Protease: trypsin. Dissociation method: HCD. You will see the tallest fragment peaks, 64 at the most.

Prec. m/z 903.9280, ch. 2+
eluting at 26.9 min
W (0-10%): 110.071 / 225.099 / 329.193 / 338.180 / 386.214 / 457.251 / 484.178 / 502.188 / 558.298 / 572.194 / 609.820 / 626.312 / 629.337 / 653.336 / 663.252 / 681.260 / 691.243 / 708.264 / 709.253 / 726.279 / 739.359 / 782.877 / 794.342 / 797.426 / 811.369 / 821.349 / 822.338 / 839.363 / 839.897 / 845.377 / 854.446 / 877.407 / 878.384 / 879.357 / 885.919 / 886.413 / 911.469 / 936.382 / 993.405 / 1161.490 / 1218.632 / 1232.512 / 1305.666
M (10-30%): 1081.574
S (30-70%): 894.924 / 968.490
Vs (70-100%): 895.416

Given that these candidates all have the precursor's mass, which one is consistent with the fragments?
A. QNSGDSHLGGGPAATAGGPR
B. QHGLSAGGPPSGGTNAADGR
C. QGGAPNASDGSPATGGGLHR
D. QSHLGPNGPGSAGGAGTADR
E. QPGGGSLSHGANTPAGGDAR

Answer: A, QNSGDSHLGGGPAATAGGPR. The b and y ion matches total 20 for A, 1 for B, 2 for C, 1 for D and 1 for E.

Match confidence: high, 99%
Fragment assignments: 110.071: Imm-H; 225.099: b2-H2O; 329.193: y3; 338.180: int SHL; 386.214: y4; 457.251: y5; 484.178: b5-H2O; 502.188: b5; 558.298: y6; 572.194: b6-NH3; 609.820: y14^2; 629.337: y7; 653.336: y15^2; 708.264: b7-H2O; 709.253: b7-NH3; 726.279: b7; 739.359: y17^2; 782.877: y18^2; 797.426: y9; 811.369: a8; 821.349: b8-H2O; 822.338: b8-NH3; 839.363: b8; 839.897: y19^2; 854.446: y10; 879.357: b9-NH3; 894.924: parent-H2O^2; 895.416: parent-NH3^2; 911.469: y11; 936.382: b10-NH3; 968.490: y12; 993.405: b11-NH3; 1081.574: y13; 1161.490: b13-NH3; 1218.632: y14; 1305.666: y15